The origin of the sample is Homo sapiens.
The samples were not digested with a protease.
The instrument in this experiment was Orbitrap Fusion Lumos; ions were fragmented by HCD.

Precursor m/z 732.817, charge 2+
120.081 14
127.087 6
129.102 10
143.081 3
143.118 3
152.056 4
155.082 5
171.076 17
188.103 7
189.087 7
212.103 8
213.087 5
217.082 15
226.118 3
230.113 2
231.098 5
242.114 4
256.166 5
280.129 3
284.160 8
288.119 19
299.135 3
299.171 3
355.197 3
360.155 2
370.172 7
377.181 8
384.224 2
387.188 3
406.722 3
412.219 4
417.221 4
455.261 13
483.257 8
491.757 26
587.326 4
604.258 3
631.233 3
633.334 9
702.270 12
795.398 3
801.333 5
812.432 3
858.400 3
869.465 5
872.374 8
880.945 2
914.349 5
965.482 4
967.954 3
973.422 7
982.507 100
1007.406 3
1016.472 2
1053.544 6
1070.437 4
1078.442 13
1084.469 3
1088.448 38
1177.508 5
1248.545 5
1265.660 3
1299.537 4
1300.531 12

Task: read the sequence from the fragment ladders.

The precursor at m/z 732.817 with charge 2+ has a neutral mass of 1463.619 Da.

y ladder from the C-terminus, baseline water + proton = 19.018:
y2 280.129: +261.111 = a mass that would fit F + N
y3 377.181: +97.052 = P
y 1007.406: +630.225 = an unread stretch
y 1078.442: +71.036 = A
y 1177.508: +99.066 = V
y 1248.545: +71.037 = A
Subtracting the last y ion from MH+: 216.08 = a mass that would fit C + L/I, or D + T, or E + S

b ions, from the N-terminus, starting at a proton (1.007):
b2 217.082: +216.075 = a mass that would fit C + L/I, or D + T, or E + S
b3 288.119: +71.037 = A
b4 387.188: +99.069 = V
b 858.400: +471.212 = an unread stretch
b 973.422: +115.022 = D
b 1088.448: +115.026 = D
b 1299.537: +211.089 = a mass that would fit N + P
From the final b ion to the whole peptide (MH+ minus water): 147.08 = F

Given the precursor mass, the b ion at 858.400 and the y ion at 1007.406 break bonds that are 400.17 apart: an unread stretch
Given the precursor mass, the b ion at 1299.537 and the y ion at 280.129 break bonds that are 114.03 apart: N

These singly charged ions give only part of the sequence: (216.075 Da)AVA(400.17 Da)DDPNF.

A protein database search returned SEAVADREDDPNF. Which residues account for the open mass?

SE accounts for the 216.075 gap (calc. 216.075).
DRE accounts for the 400.17 gap (calc. 400.171).
Calculated mass 1463.616 Da; observed 1463.619 Da.

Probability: 99%
Labelled peaks:
immonium F: 120.081
a2+: 189.087
b2+: 217.082
y2+: 280.129
b3+: 288.119
y3-NH3+: 360.155
y3+: 377.181
b4+: 387.188
b8+: 858.400
b9+: 973.422
y8+: 1007.406
b10-H2O+: 1070.437
y9+: 1078.442
b10+: 1088.448
y10+: 1177.508
y11+: 1248.545
b12+: 1299.537